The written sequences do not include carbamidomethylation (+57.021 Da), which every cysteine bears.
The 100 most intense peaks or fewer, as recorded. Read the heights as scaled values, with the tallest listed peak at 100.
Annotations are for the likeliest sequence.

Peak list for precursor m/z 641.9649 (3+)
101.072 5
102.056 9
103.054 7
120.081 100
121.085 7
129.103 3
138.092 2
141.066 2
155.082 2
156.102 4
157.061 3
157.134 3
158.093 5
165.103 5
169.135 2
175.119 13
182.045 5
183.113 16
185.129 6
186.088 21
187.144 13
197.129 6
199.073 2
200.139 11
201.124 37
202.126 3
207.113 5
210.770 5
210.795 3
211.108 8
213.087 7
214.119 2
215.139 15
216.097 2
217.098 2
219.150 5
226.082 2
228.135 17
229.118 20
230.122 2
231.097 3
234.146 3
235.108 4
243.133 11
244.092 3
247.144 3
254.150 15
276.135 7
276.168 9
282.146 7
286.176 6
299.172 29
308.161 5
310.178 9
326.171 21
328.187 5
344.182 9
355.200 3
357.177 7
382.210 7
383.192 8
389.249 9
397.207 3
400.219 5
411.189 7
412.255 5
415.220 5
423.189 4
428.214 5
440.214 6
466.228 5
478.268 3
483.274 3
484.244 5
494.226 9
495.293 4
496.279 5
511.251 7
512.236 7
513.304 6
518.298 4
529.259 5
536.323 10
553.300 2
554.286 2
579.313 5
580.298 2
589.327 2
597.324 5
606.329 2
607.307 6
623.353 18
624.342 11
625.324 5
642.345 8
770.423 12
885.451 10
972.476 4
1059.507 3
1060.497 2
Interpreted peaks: 175.119 = y1 +R, 276.168 = y2 +T, 389.249 = y3 +I, 536.323 = y4 +F, 623.353 = y5 +S, 770.423 = y6 +F, 885.451 = y7 +D, 972.476 = y8 +S, 1059.507 = y9 +S, 229.118 = b2 +EV, 328.187 = b3 +V, 158.093 = y1-NH3, 518.298 = y4-H2O, 606.329 = y5-NH3, 211.108 = b2-H2O, 310.178 = b3-H2O, 102.056 = a1, 201.124 = a2, 101.072 = imm Q, 120.081 = imm F, 121.085 = imm F 13C, 202.126 = a2 13C, 230.122 = b2 13C
Shortlist:
- EVVFQDM(ox)SSDFSFITR: almost certain, 99%
Formula: C85H126N20O29S
Monoisotopic mass: 1922.8720 Da
Bond coverage: 11 of 15
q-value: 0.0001
From protein: Large ribosomal subunit protein bL31B (rpmE2, Q0K929)
Protein positions: 11-26
Species: Cupriavidus necator
Neutral mass: 1922.873 Da

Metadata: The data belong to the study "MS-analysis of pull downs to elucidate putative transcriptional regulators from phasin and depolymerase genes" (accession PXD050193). The sample was obtained from Cupriavidus necator H16. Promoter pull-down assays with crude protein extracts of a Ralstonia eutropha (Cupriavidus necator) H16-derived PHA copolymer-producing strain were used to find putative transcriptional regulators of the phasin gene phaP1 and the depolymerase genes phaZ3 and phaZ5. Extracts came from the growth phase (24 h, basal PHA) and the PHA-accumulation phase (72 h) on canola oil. Biotinylated promoter DNA on streptavidin magnetic beads pulled down proteins from French-press lysates. Eluates were separated by SDS-PAGE, then in-gel reduced, alkylated and trypsin-digested, and desalted on C18 StageTips. Analysis used a 50 cm C18 nanoLC column on a Q Exactive HF, DDA top10 HCD. Experimental condition: strain: Re2058/pCB113 (derived from H16); material: promoter pull-down eluate from crude protein extract; medium: mineral salts medium with canola oil and urea; treatment: promoter DNA pull-down. The protease here was trypsin. Mass spectrometer: Q Exactive HF. Fragment peaks have been charge-reduced to 1+ wherever their charge could be determined.